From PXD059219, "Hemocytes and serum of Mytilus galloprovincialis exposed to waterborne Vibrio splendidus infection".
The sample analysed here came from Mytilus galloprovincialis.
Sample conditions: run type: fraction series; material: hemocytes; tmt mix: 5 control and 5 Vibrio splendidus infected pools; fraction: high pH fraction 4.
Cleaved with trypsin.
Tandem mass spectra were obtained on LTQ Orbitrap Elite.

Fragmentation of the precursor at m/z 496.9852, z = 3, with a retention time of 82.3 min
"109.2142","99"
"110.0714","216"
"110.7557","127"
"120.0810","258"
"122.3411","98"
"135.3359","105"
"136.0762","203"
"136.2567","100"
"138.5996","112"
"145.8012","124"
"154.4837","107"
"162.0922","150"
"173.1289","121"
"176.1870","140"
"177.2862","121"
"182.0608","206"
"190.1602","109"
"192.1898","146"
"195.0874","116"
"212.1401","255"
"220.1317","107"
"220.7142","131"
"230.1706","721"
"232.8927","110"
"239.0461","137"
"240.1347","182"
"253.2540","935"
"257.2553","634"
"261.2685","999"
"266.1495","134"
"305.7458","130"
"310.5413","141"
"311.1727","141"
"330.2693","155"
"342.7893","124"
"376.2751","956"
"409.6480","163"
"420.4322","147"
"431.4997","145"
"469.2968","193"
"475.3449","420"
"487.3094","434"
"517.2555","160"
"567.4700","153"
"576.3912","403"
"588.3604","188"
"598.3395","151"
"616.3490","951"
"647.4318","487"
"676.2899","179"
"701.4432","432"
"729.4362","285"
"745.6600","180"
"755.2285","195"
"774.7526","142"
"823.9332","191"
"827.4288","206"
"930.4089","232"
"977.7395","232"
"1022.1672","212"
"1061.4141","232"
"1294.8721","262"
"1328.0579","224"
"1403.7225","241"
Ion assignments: 376.2751 [y1+], 475.3449 [y2+], 576.3912 [y3+], 647.4318 [y4+], 487.3094 [b2+], 616.3490 [b3+], 729.4362 [b4+], 469.2968 [b2-H2O+], 598.3395 [b3-H2O+], 588.3604 [a3+], 701.4432 [a4+], 230.1706 [tag ion]
Interpretation: EK(tmt)ELIATVK(tmt), 0.99
Elemental formula: C62[13C]8H123N13[15N]2O19
Monoisotopic mass: 1487.9329 Da
Precursor mass error: +0.6 ppm
Explained intensity: 35%
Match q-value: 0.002
Observed mass: 1487.934 Da